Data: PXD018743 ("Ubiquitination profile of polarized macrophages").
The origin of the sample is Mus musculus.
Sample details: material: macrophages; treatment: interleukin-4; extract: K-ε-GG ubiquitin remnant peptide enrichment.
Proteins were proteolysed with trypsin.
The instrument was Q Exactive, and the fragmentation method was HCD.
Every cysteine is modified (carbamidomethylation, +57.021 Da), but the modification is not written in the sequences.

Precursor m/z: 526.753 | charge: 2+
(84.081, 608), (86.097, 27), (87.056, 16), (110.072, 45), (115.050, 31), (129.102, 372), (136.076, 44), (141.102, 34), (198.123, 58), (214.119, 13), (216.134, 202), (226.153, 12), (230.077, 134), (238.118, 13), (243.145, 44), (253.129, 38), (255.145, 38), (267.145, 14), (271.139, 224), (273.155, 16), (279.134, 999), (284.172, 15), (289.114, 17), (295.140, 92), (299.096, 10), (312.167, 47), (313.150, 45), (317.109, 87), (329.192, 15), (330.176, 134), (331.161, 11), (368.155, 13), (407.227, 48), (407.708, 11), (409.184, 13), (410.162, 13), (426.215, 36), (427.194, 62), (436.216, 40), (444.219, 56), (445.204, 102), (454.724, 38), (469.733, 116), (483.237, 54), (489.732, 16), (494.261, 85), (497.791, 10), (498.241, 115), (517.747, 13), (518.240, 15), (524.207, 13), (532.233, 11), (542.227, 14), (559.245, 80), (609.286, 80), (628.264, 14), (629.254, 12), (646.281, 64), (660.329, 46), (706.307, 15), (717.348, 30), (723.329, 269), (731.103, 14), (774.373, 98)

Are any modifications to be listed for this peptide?
Yes, report a diglycine remnant of ubiquitin on K2.

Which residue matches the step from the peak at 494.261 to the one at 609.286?
The gap comes to 115.025. The residue that fits is aspartate (D), residue mass 115.027.

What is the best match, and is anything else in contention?
SK(gg)NDSKPY, high, 99%

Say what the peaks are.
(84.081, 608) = imm. K-NH3, (86.097, 27) = ?, (87.056, 16) = imm. N, (110.072, 45) = ?, (115.050, 31) = ?, (129.102, 372) = ?, (136.076, 44) = imm. Y, (141.102, 34) = ?, (198.123, 58) = int SK-H2O, (214.119, 13) = ?, (216.134, 202) = int SK, (226.153, 12) = int KP, (230.077, 134) = int ND, (238.118, 13) = ?, (243.145, 44) = ?, (253.129, 38) = ?, (255.145, 38) = ?, (267.145, 14) = ?, (271.139, 224) = ?, (273.155, 16) = ?, (279.134, 999) = y2, (284.172, 15) = ?, (289.114, 17) = ?, (295.140, 92) = ?, (299.096, 10) = int NDS-H2O, (312.167, 47) = b2-H2O, (313.150, 45) = b2-NH3, (317.109, 87) = int NDS, (329.192, 15) = ?, (330.176, 134) = b2, (331.161, 11) = int DSK, (368.155, 13) = ?, (407.227, 48) = y3, (407.708, 11) = ?, (409.184, 13) = ?, (410.162, 13) = ?, (426.215, 36) = ?, (427.194, 62) = b3-NH3, (436.216, 40) = b7++, (444.219, 56) = b3, (445.204, 102) = int NDSK, (454.724, 38) = ?, (469.733, 116) = ?, (483.237, 54) = y7++, (489.732, 16) = ?, (494.261, 85) = y4, (497.791, 10) = ?, (498.241, 115) = ?, (517.747, 13) = precursor-H2O++, (518.240, 15) = precursor-NH3++, (524.207, 13) = ?, (532.233, 11) = ?, (542.227, 14) = ?, (559.245, 80) = b4, (609.286, 80) = y5, (628.264, 14) = b5-H2O, (629.254, 12) = b5-NH3, (646.281, 64) = b5, (660.329, 46) = ?, (706.307, 15) = y6-NH3, (717.348, 30) = ?, (723.329, 269) = y6, (731.103, 14) = ?, (774.373, 98) = b6

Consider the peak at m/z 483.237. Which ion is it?
Peak m/z 483.237 -> y7++: the last 7 residues (KNDSKPY), charge 2+.

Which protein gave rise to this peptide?
CUGBP Elav-like family member 1 (Celf1, P28659), residues 479 to 486; it is shared, with other genes numbering 1.